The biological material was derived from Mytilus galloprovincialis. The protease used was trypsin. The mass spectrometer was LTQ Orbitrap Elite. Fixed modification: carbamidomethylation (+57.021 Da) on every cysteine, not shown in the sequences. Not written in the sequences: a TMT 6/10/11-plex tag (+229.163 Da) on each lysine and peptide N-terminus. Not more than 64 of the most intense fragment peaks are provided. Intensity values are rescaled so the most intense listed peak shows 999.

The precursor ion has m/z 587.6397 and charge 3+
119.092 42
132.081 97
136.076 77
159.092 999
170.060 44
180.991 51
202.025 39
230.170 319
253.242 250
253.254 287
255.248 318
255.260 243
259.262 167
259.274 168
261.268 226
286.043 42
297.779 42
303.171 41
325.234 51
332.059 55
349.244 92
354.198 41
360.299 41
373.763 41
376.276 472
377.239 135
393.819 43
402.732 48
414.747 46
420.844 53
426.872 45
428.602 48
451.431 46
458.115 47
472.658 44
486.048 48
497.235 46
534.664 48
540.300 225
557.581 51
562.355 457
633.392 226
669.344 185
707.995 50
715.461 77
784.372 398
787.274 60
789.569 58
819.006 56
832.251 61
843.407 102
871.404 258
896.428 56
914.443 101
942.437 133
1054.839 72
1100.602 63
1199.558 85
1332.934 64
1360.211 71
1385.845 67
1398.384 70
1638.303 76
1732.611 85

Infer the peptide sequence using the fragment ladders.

The neutral mass of the precursor (m/z 587.6397, 3+) is 1759.897 Da.

y series, read from the C-terminus, starting from water plus a proton (19.018):
y1 376.276: +357.258 = K(+229.16)
y2 562.355: +186.079 = W
y3 633.392: +71.037 = A
Delta mass, final y ion to intact peptide (MH+): 1127.51 = a gap (residues unknown)

In the b series, reading runs from the N-terminus and begins at a proton (1.007):
b1 377.239: +376.232 = F with the terminal +229.16
b2 540.300: +163.061 = Y
b3 669.344: +129.044 = E
b4 784.372: +115.028 = D
b5 871.404: +87.032 = S
b6 942.437: +71.033 = A
b8 1199.558: +257.121 = tentatively A + W, or E + Q, order unknown
Subtract the last b ion from the whole peptide (MH+, less water): 543.34 = tentatively K(+229.16) + W, order unknown

Given the precursor mass, the b ion at 942.437 and the y ion at 633.392 break bonds that are 186.08 apart: W

Result: FYEDSAWAWK, 1759.898 Da (calculated).

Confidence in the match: 0.99
Identified fragments:
mz,ion
136.076,Y immonium
159.092,W immonium
230.170,cleaved tag
349.244,a1
376.276,y1
377.239,b1
540.300,b2
562.355,y2
633.392,y3
669.344,b3
784.372,b4
843.407,a5
871.404,b5
914.443,a6
942.437,b6
1199.558,b8